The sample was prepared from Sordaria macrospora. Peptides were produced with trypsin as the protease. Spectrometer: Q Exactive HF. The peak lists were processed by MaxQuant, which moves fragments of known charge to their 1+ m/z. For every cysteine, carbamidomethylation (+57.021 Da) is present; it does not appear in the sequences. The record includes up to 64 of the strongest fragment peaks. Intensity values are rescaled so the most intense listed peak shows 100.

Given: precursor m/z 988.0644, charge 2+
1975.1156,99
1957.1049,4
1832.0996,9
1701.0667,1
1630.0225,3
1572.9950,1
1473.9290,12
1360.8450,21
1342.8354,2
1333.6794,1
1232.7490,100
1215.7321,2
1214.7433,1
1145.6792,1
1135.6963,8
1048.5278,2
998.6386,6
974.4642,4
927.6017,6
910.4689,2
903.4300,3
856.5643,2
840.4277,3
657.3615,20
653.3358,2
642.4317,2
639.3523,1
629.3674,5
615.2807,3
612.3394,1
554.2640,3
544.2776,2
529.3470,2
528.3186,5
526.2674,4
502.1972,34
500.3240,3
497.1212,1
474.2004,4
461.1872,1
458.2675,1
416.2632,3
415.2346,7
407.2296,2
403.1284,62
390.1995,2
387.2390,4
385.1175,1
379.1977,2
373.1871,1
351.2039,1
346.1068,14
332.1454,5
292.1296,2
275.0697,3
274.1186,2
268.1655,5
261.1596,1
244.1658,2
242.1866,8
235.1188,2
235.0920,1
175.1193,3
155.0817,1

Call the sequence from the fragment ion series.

With a charge of 2+, the precursor at m/z 988.0644 amounts to 1974.114 Da as a neutral molecule.

We read the y series from the C-terminus, starting from water plus a proton (19.018):
y1 175.1193: +156.1015 = R
y? 416.2632: +241.1439 = a gap that fits L/I + Q (order open)
y? 529.3470: +113.0838 = L/I
y? 642.4317: +113.0847 = L/I
y? 856.5643: +214.1326 = a gap that fits L/I + T (order open)
y? 927.6017: +71.0374 = A
y? 998.6386: +71.0369 = A
y? 1135.6963: +137.0577 = H
y? 1232.7490: +97.0527 = P
y? 1360.8450: +128.0960 = K
y? 1473.9290: +113.0840 = L/I
y? 1572.9950: +99.0660 = V
y? 1630.0225: +57.0275 = G
y? 1701.0667: +71.0442 = A
y? 1832.0996: +131.0329 = M
Interval from the last y ion to the full peptide (MH+): 143.02 = D with the terminal +27.99

b series read N-terminus first; origin at a proton (1.007):
b2 275.0697: +274.0624 = a gap that fits C(+57.02) + N (order open)
b3 346.1068: +71.0371 = A
b4 403.1284: +57.0216 = G
b5 502.1972: +99.0688 = V
b6 615.2807: +113.0835 = L/I
b8 840.4277: +225.1470 = a gap that fits K + P (order open)
b10 1048.5278: +208.1001 = a gap that fits A + H (order open)

Putting the steps together: (+27.99)-DMAGVLKPHAA[214.1326 Da]LL[241.1439 Da]R. This is not a full sequence. L stands for leucine or isoleucine, which have the same mass.

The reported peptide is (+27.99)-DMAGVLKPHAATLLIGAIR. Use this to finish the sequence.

214.1326 Da is TL, whose residues add up to 214.132.
241.1439 Da is GAI, whose residues add up to 241.143.
The peptide's calculated mass is 1974.108 Da.

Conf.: high
Ions assigned:
- 175.1193: y1+
- 235.1188: PH internal
- 242.1866: LK internal
- 275.0697: b2+
- 346.1068: b3+
- 385.1175: b4-H2O+
- 403.1284: b4+
- 416.2632: y4+
- 474.2004: a5+
- 502.1972: b5+
- 529.3470: y5+
- 615.2807: b6+
- 642.4317: y6+
- 840.4277: b8+
- 856.5643: y8+
- 927.6017: y9+
- 998.6386: y10+
- 1048.5278: b10+
- 1135.6963: y11+
- 1214.7433: y12-H2O+
- 1215.7321: y12-NH3+
- 1232.7490: y12+
- 1342.8354: y13-H2O+
- 1360.8450: y13+
- 1473.9290: y14+
- 1572.9950: y15+
- 1630.0225: y16+
- 1701.0667: y17+
- 1832.0996: y18+
- 1975.1156: prec+